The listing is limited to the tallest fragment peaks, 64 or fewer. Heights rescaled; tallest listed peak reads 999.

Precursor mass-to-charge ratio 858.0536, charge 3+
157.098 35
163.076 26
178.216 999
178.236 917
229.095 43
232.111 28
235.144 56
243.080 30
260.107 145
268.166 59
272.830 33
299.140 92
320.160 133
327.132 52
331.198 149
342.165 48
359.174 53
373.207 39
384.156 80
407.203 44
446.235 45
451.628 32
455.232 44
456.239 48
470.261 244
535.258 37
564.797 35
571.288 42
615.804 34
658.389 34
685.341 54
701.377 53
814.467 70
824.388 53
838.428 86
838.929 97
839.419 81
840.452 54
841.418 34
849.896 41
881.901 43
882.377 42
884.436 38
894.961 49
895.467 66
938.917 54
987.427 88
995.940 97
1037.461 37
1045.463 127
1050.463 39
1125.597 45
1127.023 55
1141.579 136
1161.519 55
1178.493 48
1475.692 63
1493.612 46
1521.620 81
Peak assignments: y3+ +PT(fo)K (373.207); y4+ +P (470.261); y7+ +REE (884.436); y9+ +QL (1125.597); y11++ +DE (685.341); y13++ +YD (824.388); y14++ +D (881.901); y15++ +N (938.917); y16++ +N (995.940); y17++ +V (1045.463); b2+ +VG (157.098); b3+ +Y (320.160); b16++ (987.427)
Best hit: VGYYVNNDYDDEQLREEPPT(fo)K
Estimated probability: 85%
Theoretical neutral mass: 2571.1401 Da; Precursor mass error: -0.5 ppm; Matched intensity: 19%; Bond coverage: 13 of 20; Residues whose order the peaks leave open: V1-G2, Y9-D10, D11-E12, Q13-L14, R15-E16, P19-K21

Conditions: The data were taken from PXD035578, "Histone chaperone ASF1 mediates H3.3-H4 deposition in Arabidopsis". The origin of the sample is Arabidopsis thaliana. Peptides were generated by digestion with trypsin. Note that fragmentation was by HCD.